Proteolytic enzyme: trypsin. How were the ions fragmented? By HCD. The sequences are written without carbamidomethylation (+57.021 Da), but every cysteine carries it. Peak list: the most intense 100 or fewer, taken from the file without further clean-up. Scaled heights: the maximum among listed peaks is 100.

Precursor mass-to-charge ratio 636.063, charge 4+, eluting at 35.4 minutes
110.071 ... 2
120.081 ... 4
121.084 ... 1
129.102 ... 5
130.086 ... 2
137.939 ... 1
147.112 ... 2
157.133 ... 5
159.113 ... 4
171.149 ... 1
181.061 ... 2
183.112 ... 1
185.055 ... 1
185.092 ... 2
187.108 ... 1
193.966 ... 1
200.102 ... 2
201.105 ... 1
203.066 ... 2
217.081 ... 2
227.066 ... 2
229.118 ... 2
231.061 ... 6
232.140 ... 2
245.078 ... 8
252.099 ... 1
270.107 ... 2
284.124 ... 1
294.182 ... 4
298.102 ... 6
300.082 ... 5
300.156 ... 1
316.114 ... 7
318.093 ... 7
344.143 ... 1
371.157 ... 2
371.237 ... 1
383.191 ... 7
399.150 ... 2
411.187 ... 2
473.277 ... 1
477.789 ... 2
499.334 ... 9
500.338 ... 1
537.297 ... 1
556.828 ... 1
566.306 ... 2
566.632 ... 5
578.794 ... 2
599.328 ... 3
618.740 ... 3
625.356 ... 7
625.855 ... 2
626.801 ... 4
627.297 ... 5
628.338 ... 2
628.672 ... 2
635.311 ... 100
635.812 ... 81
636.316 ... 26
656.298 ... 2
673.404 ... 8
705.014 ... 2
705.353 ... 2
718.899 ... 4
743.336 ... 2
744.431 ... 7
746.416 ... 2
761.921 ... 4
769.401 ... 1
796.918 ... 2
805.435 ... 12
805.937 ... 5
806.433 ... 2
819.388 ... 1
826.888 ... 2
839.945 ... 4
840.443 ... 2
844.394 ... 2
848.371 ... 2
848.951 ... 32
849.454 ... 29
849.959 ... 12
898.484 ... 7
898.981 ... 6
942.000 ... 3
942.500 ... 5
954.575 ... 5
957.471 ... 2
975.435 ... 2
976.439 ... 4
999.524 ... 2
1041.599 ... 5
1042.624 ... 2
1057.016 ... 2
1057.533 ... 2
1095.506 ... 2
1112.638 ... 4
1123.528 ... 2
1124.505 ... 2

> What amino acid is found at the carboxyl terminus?
Lysine, symbol K.

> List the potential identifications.
EDALDDSVSSSSVHASPLASSPVRK (confidence 99%)

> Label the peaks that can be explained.
110.071: immonium H | 129.102: y_1-H2O | 130.086: y_1-NH3 | 147.112: y_1 | 159.113: int(SV-CO) | 185.055: int(DS-H2O) | 185.092: int(SP) | 187.108: int(SV) | 203.066: int(DS) | 217.081: a_2 | 227.066: b_2-H2O | 229.118: int(LD) | 231.061: int(DD) | 245.078: b_2 | 298.102: b_3-H2O | 300.082: int(DDS-H2O) | 300.156: int(DAL) | 316.114: b_3 | 318.093: int(DDS) | 344.143: int(LDD) | 411.187: b_4-H2O | 477.789: y_9++ | 499.334: y_4 | 500.338: y_4 iso1 | 537.297: y_16+++ | 556.828: y_11++ | 566.306: y_17+++ | 599.328: y_18+++ | 625.356: y_12++ | 625.855: y_12++ iso1 | 628.338: y_19+++ | 628.672: y_19+++ iso1 | 673.404: y_6 | 705.014: y_21+++ | 705.353: y_21+++ iso1 | 744.431: y_7 | 761.921: y_15++ | 796.918: y_16-NH3++ | 805.435: y_16++ | 805.937: y_16++ iso1 | 806.433: y_16++ iso2 | 839.945: y_17-H2O++ | 840.443: y_17-H2O++ iso1 | 848.951: y_17++ | 849.454: y_17++ iso1 | 849.959: y_17++ iso2 | 898.484: y_18++ | 898.981: y_18++ iso1 | 942.000: y_19++ | 942.500: y_19++ iso1 | 954.575: y_9 | 999.524: y_20++ | 1041.599: y_10 | 1057.016: y_21++ | 1112.638: y_11

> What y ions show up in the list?
y1, y4, y6, y7, y9, y10, y11, y12, y15, y16, y17, y18, y19, y20 and y21.